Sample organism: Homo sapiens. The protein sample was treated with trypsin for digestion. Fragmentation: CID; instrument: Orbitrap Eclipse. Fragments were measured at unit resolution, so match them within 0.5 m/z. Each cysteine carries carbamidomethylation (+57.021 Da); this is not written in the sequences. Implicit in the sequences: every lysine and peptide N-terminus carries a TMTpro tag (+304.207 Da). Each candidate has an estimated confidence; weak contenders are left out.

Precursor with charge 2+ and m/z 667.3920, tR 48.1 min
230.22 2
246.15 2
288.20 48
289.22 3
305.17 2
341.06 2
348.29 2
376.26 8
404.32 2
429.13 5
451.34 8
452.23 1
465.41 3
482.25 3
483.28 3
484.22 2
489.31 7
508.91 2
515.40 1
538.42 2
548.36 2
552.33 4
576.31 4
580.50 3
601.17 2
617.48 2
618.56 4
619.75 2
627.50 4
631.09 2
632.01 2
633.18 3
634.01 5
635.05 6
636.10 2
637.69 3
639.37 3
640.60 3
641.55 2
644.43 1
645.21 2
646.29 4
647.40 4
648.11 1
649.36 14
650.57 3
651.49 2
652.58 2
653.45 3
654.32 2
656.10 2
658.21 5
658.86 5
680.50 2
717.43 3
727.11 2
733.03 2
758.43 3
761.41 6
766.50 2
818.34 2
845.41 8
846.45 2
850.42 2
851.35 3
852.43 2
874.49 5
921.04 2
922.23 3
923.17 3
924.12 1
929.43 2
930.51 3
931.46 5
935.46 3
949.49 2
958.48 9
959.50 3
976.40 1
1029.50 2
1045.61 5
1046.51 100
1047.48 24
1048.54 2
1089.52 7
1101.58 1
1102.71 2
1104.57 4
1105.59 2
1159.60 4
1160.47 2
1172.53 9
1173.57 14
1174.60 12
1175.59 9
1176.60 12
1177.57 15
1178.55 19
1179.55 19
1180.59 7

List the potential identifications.
AISGQLGDIR
Assignment confidence: 0.99

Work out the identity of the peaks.
288.20 y2
758.43 y7
845.41 y8
958.48 y9
376.26 b1
489.31 b2
576.31 b3
761.41 b5
874.49 b6
931.46 b7
1046.51 b8
1159.60 b9
1029.50 b8-NH3
846.45 y8+i
959.50 y9+i
1047.48 b8+i
1160.47 b9+i

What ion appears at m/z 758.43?
mz=758.43; ion=y7; description=the last 7 residues (GQLGDIR), charge 1+